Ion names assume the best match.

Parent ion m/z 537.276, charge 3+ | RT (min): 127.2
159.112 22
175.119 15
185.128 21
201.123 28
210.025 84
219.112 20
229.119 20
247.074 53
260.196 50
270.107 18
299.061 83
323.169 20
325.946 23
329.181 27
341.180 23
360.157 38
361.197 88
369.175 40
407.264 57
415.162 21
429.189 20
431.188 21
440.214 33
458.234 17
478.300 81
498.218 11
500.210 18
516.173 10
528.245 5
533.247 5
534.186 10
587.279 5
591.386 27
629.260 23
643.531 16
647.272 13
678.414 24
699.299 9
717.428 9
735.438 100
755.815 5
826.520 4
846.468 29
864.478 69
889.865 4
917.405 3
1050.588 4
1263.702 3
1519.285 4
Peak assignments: 185.128: internal IA, 201.123: internal SL, 219.112: internal AF, 229.119: internal DI, 247.074: b2, 260.196: y2, 329.181: internal GSLA, 360.157: b3, 407.264: y3, 478.300: y4, 591.386: y5, 629.260: b6-18, 647.272: b6, 678.414: y6, 717.428: y7-18, 735.438: y7, 846.468: y8-18, 864.478: y8, 1050.588: y10
Leading candidate: MDIAESVEGSLAFLK [firm, 99%]
Calculated monoisotopic mass: 1608.8069 Da
Protein's organism: Salmo salar
Precursor neutral mass: 1608.806 Da

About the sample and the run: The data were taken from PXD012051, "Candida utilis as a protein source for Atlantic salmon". The sample originates from Salmo salar. Atlantic salmon were fed a fishmeal control diet or diets with soybean meal and/or Candida utilis yeast to study distal intestine responses and plasma proteome changes. Plasma from four fish per diet (fishmeal, soybean meal, soybean meal plus 200 g/kg C. utilis, fishmeal plus 200 g/kg C. utilis) was sampled after 30 days of feeding and analysed by label-free proteomics. For digestion, trypsin was used. Mass spectrometer: Q Exactive.